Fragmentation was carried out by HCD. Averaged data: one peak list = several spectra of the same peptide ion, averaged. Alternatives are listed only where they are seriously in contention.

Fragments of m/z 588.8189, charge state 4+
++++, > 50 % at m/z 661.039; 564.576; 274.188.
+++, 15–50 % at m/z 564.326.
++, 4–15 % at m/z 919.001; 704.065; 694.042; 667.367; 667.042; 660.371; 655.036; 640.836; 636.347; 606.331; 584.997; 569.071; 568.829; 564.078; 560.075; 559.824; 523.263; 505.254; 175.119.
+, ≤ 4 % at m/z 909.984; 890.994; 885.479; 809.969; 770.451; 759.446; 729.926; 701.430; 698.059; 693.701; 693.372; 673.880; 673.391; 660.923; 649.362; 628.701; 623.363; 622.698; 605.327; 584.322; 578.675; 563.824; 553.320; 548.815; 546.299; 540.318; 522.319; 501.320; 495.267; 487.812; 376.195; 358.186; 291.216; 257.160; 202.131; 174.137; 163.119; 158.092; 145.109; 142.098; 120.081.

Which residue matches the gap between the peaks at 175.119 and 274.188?
The spacing of 99.069 matches valine (V), whose residue mass is 99.068.

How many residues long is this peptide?
It contains 17 residues.

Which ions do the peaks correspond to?
274.188 -> y2 | 564.576 -> p-H3PO4^4+i | 564.326 -> p-H3PO4^4 | 175.119 -> y1 | 606.331 -> b9^2 | 523.263 -> b4 | 636.347 -> b5 | 505.254 -> b4-H2O | 640.836 -> b10-H3PO4^2 | 694.042 -> b15^3+i | 257.160 -> y2-NH3 | 120.081 -> immonium F | 548.815 -> b8^2 | 145.109 -> cleaved tag | 202.131 -> b1 | 376.195 -> b3 | 358.186 -> b3-H2O | 809.969 -> y12-H3PO4^2 | 522.319 -> y8-H3PO4^2 | 759.446 -> y11-H3PO4^2 | 495.267 -> a4 | 584.322 -> p-H2O^4 | 158.092 -> y1-NH3 | 693.701 -> b15^3 | 174.137 -> a1 | 501.320 -> K[+144.1021]LD internal | 487.812 -> y7^2

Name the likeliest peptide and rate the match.
[+144.1021]-GSSFLTSK[+144.1021]DS[+79.9663]SLK[+144.1021]LDVR
Match confidence: 90%
Competing matches: [+144.1021]-GSSFLTSK[+144.1021]DSS[+79.9663]LK[+144.1021]LDVR (confidence 10%)
Too few site-determining ions to place the modification firmly.

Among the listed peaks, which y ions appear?
y1, y2 and y7.

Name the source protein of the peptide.
DmX-like protein 1 (Dmxl1, Q6PNC0), residues 1894 to 1910.